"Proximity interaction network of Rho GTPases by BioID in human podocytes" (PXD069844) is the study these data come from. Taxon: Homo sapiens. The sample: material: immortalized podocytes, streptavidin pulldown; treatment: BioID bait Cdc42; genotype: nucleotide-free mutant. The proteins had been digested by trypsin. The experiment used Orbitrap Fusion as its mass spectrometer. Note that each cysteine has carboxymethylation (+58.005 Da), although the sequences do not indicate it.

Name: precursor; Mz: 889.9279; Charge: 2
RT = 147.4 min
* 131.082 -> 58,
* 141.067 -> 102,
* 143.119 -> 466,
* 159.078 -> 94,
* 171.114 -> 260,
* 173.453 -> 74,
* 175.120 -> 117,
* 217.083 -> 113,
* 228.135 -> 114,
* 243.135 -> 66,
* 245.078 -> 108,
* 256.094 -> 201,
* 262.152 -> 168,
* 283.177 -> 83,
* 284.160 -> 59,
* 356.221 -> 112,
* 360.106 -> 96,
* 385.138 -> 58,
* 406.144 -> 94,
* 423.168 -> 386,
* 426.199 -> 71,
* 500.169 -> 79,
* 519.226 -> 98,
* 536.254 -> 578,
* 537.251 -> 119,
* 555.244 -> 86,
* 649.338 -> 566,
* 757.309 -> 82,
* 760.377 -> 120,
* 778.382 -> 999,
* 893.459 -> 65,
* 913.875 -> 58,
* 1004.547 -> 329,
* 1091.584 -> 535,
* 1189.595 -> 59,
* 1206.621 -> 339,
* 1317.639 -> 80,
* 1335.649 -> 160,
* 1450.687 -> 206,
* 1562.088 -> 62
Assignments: 131.082 [internal GT-CO], 141.067 [internal GT-H2O], 143.119 [a(2)+], 159.078 [internal GT], 171.114 [b(2)+], 175.120 [y(1)+], 217.083 [internal TD], 228.135 [b(3)+], 243.135 [internal IE], 245.078 [internal DE], 262.152 [y(2)+], 356.221 [internal LIE], 360.106 [internal DED], 406.144 [y(3)-NH3+], 423.168 [y(3)+], 426.199 [b(5)-H2O+], 519.226 [y(4)-NH3+], 536.254 [y(4)+], 555.244 [b(6)-H2O+], 649.338 [y(5)+], 757.309 [b(8)-H2O+], 760.377 [y(6)-H2O+], 778.382 [y(6)+], 1004.547 [y(8)+], 1091.584 [y(9)+], 1189.595 [y(10)-NH3+], 1206.621 [y(10)+], 1317.639 [y(11)-H2O+], 1335.649 [y(11)+], 1450.687 [y(12)+]
ID: GLGTDEDSLIEIICSR - 99%
Formula: C73H123N19O30S
Precursor mass error: +0.5 ppm
Intensity explained: 89%
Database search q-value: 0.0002